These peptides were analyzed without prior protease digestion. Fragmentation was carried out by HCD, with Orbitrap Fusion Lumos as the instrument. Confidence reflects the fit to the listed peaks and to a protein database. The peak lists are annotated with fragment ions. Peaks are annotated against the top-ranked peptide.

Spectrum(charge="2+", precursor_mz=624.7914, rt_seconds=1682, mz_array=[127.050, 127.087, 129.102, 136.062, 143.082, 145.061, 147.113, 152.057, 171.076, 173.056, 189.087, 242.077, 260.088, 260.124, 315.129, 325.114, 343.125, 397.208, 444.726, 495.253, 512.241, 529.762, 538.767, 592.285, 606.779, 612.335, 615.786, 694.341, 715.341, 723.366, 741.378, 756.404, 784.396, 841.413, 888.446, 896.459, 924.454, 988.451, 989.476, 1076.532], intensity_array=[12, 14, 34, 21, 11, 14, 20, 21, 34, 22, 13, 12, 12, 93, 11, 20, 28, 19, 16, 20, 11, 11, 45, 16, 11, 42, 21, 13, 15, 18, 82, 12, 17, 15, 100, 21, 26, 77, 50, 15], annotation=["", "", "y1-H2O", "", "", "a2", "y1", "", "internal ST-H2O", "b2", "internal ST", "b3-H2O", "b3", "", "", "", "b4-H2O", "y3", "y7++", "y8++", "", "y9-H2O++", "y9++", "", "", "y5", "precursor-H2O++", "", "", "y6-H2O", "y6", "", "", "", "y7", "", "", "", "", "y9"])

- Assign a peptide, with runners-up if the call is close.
    GDSTFESKSYK [0.99]

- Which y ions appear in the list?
  y1, y3, y5, y6, y7, y8 and y9.

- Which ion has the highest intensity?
  The signal at m/z 888.446 is annotated y7: the last 7 residues (FESKSYK), charge 1+.